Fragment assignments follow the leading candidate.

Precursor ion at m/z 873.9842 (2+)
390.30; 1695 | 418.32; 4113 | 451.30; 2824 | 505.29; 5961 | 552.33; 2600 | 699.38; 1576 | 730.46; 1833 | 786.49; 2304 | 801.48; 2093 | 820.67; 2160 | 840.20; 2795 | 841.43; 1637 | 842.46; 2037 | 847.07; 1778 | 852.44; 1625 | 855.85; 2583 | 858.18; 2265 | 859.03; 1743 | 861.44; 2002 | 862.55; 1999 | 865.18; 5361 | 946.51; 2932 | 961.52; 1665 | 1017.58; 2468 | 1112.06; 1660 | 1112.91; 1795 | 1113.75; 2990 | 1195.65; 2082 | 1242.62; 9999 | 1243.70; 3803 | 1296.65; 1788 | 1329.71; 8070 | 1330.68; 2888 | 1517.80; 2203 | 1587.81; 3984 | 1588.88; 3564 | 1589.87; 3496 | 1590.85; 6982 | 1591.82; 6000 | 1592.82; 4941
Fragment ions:
| m/z | ion |
|---|---|
| 1242.62 | y8 |
| 1329.71 | y9 |
| 505.29 | b2 |
| 865.18 | parent-H2O 2+ |
| 418.32 | b1 |
| 1243.70 | y8 M+1 |
| 946.51 | y5 |
| 1330.68 | y9 M+1 |
| 451.30 | y1 |
| 552.33 | y2 |
| 1017.58 | y6 |
| 786.49 | y4 |
| 801.48 | b5 |
| 1195.65 | b8 |
| 730.46 | b4 |
| 1296.65 | b9 |
| 390.30 | a1 |
| 961.52 | b6 |
| 699.38 | y3 |
Match: [TMTpro]-LSPQAC[Carbamidomethyl]SFTK[TMTpro]
Estimated probability: 99%
PTMs: a TMTpro tag on the N-terminus, carbamidomethylation on C6 and a TMTpro tag on K10 | Share of listed intensity explained: 52% | Cleavages seen: 8 of 9 | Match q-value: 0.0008 | Protein's organism: Homo sapiens | Precursor neutral mass: 1745.954 Da | Order not shown by the fragments: P3-Q4

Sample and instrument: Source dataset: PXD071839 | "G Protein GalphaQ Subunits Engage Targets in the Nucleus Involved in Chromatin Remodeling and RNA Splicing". Species: Homo sapiens. The sample was digested using trypsin. Mass spectrometer: Orbitrap Fusion. Fragmentation method: CID. Fragment tolerance: 0.5 m/z.